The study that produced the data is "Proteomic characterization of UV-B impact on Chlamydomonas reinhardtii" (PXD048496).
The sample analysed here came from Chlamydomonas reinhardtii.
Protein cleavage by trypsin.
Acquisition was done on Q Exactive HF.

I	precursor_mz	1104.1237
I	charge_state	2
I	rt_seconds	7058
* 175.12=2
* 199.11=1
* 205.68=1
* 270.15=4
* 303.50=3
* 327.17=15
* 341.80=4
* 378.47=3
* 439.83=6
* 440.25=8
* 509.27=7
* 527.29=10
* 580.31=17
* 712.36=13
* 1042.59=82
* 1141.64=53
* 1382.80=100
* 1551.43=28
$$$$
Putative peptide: (+27.99)-AVAGLSAGGIGALVGSPADLTLIR
Probability correct: 40%
Measured neutral mass: 2206.233 Da
Fragment ions:
m/z 175.12: y(1)
m/z 199.11: b(2)
m/z 270.15: b(3)
m/z 327.17: b(4)
m/z 440.25: b(5)
m/z 509.27: b(6)-H2O
m/z 527.29: b(6)
m/z 580.31: b(7)-H2O
m/z 712.36: b(9)
m/z 1042.59: y(10)
m/z 1141.64: y(11)
m/z 1382.80: y(14)